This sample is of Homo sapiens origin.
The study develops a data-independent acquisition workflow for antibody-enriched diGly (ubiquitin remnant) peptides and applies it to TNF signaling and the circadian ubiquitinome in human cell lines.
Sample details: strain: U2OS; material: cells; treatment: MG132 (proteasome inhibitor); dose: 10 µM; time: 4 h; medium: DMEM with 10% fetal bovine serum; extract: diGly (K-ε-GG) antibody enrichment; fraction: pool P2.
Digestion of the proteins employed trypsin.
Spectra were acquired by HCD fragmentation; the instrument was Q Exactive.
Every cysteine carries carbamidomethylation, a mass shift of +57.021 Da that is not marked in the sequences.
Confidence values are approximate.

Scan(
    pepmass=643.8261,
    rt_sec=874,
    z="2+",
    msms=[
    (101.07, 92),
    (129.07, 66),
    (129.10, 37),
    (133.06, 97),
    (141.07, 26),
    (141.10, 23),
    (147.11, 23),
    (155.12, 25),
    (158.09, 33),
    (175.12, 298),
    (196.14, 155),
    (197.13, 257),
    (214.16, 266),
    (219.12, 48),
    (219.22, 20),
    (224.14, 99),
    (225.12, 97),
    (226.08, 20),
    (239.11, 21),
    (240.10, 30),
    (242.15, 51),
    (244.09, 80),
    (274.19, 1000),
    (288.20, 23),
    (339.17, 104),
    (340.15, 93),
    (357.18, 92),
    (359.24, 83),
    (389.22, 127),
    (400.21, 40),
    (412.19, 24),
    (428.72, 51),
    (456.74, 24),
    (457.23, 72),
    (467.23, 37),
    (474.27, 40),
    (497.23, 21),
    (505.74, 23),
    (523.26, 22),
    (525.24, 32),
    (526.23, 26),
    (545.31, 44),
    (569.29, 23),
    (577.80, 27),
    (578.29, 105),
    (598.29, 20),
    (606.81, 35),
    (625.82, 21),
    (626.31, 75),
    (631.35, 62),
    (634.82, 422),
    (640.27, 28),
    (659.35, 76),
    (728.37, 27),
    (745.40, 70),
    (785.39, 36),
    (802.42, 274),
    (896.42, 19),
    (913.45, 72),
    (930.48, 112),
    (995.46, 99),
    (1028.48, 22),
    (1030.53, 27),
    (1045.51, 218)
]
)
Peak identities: 175.12: y1; 274.19: y2; 389.22: y3; 631.35: y4; 745.40: y5; 802.42: y6; 930.48: y7; 1045.51: y8; 523.26: y8^2; 242.15: b2; 357.18: b3; 158.09: y1-17; 728.37: y5-17; 785.39: y6-17; 913.45: y7-17; 456.74: y7-18^2; 457.23: y7-17^2; 1028.48: y8-17; 224.14: b2-18; 225.12: b2-17; 339.17: b3-18; 340.15: b3-17; 467.23: b4-18; 525.24: b5-17; 995.46: b8-18; 101.07: a1; 214.16: a2; 634.82: p-18^2; 244.09: internal DQ
Possible identities:
1. QLDQGNK[GG]DVR, probability 0.99
PTMs: a diglycine remnant of ubiquitin on K7; Calculated monoisotopic mass: 1285.6375 Da; Error: +0.1 ppm; Intensity explained: 71%; Backbone bonds with an ion: 8 of 9; Protein: Spartin (SPART, Q8N0X7); Organism: Homo sapiens